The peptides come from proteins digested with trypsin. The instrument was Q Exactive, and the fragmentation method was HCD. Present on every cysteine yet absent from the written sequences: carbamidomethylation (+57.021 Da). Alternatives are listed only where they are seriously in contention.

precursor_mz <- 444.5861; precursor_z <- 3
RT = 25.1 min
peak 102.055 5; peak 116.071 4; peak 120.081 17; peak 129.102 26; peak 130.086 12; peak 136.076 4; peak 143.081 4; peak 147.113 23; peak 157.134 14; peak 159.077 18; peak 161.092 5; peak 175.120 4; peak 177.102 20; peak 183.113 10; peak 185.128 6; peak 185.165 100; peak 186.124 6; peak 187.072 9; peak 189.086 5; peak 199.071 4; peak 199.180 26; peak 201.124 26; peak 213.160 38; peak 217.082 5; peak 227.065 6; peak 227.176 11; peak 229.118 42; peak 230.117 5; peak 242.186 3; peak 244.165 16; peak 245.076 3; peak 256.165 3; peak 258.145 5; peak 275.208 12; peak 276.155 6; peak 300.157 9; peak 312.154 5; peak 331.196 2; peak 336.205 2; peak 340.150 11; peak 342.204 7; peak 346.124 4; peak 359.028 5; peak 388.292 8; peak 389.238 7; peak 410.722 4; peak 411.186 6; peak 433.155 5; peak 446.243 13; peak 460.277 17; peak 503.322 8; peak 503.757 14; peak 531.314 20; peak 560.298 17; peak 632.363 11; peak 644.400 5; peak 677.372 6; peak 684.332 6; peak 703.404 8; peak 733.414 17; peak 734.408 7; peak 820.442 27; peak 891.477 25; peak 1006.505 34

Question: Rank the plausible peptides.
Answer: VLLDASTEDIKK
Probability: 99%

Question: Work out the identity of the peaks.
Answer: {"102.055": "immonium E", "129.102": "y1-H2O", "130.086": "y1-NH3", "147.113": "y1", "159.077": "internal AS", "161.092": "internal ST-CO", "185.165": "a2", "187.072": "internal DA", "189.086": "internal ST", "199.180": "internal LL-CO", "201.124": "internal LD-CO", "213.160": "b2", "227.176": "internal LL", "229.118": "internal LD", "242.186": "internal IK", "275.208": "y2", "300.157": "internal LDA", "342.204": "internal LLD", "346.124": "internal TED", "388.292": "y3", "410.722": "y7^2+", "433.155": "internal STED", "446.243": "y8^2+", "503.322": "y4", "503.757": "y9^2+", "560.298": "y10^2+", "632.363": "y5", "733.414": "y6", "820.442": "y7", "891.477": "y8", "1006.505": "y9"}
Probable co-eluting peptide: EDLAALEK, 2+, precursor 444.74. Ions: b2 245.076, y2 276.155, y3 389.238, y4 460.277, y5 531.314, y6 644.400